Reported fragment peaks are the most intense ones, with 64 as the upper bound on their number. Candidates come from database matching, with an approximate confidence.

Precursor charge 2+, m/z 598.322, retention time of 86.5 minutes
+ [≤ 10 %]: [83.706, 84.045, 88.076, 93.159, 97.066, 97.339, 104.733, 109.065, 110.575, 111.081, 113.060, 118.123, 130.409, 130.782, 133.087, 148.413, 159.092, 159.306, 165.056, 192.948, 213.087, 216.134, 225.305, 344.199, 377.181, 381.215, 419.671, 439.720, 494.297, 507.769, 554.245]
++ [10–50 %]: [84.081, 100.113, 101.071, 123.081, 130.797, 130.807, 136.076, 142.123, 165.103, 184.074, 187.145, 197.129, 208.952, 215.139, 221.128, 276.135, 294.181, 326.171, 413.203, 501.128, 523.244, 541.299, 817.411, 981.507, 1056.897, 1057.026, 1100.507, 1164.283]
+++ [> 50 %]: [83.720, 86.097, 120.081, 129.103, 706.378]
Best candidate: ITFQPDLSKF (confident, 99%)
Cleavages seen: 5 of 9
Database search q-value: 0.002
Marked peaks:
84.05	imm. Q-NH3
84.08	imm. K-NH3
86.10	imm. L/I
101.07	imm. Q
120.08	imm. F
187.15	a2
197.13	b2-H2O
215.14	b2
294.18	y2
326.17	internal PDL
344.20	b3-H2O
377.18	internal TFQ
381.22	y3
413.20	internal PDLS
494.30	y4
541.30	internal PDLSK
706.38	y6
817.41	y7-NH3
981.51	y8

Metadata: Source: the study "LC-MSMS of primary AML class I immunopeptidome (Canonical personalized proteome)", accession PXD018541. The sample originates from Homo sapiens. Sample details: material: leukemic blasts; clinical group: acute myeloid leukemia; extract: MHC class I peptides. The peptides under study were measured in the absence of a protease digestion step. The experiment used Q Exactive HF as its mass spectrometer.